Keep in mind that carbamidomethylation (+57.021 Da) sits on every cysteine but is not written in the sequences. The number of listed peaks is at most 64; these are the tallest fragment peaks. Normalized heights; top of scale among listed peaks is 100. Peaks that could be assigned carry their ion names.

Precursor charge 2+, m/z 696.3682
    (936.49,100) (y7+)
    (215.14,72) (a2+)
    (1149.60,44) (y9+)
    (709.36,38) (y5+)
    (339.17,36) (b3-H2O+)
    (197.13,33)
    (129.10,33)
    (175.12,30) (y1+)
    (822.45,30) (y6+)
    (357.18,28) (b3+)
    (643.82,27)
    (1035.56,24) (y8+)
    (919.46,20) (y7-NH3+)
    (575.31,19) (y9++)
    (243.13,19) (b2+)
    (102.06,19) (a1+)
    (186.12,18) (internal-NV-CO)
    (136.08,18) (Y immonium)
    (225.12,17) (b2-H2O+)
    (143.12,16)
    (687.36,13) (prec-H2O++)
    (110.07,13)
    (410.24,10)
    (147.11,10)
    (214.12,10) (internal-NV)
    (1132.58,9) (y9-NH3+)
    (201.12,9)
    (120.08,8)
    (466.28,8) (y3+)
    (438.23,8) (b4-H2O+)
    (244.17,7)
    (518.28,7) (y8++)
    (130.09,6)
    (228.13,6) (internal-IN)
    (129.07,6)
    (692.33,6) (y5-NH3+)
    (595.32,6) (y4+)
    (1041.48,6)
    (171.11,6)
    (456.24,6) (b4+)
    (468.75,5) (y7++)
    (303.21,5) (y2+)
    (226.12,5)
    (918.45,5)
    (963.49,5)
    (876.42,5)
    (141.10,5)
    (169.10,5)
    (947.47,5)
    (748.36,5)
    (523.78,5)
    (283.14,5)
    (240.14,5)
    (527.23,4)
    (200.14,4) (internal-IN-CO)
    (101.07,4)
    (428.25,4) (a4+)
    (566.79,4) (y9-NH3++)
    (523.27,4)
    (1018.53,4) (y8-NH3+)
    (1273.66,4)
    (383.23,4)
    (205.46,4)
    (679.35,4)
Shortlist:
#1 EINVNINEYKR: high, 99%
Mass error: +1.0 ppm; Matched intensity: 70%; Backbone bonds with an ion: 9 of 10; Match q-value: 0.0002; Protein: Dynamin-binding protein (DNMBP, Q6XZF7); Location: 959-969; Taxon: Homo sapiens; Order taken from the database: E1-I2

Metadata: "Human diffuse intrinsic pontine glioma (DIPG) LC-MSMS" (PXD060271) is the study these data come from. The sample was prepared from Homo sapiens. Conditions of this sample: material: cells; extract: anti-Flag immunoprecipitation. The enzyme used for digestion was trypsin. Spectra were acquired by HCD fragmentation; the instrument was Q Exactive HF.